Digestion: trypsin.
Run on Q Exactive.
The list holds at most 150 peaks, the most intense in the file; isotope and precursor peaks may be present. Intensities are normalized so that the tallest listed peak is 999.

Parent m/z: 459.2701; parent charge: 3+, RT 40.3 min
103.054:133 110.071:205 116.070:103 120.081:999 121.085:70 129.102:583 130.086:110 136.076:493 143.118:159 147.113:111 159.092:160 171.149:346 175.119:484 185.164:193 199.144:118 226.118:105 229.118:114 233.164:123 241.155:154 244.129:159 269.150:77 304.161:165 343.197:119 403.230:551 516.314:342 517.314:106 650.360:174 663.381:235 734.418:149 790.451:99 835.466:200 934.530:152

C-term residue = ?
It is arginine (R).

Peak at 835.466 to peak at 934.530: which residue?
It works out to 99.064, which fits valine (V) (residue mass 99.068).

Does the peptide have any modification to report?
The answer is no.

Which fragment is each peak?
120.081: immonium F; 121.085: immonium F+i; 171.149: a2; 175.119: y1; 199.144: b2; 229.118: internal VE; 244.129: internal DK; 304.161: y2; 343.197: internal VDK; 403.230: y3; 516.314: y4; 517.314: y4+i; 663.381: y5; 734.418: y6; 835.466: y7; 934.530: y8

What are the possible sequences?
VVDKVTAFIVER
Estimated confidence: near certain

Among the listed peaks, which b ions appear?
b2.

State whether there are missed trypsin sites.
No cut occurred after K4, so the count is 1.

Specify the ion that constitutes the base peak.
At m/z 120.081 the ion is immonium F, which denotes the immonium ion of phenylalanine.

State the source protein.
Very long-chain specific acyl-CoA dehydrogenase, mitochondrial (LOC103511783, A0A3Q0J3I1), residues 254 to 265.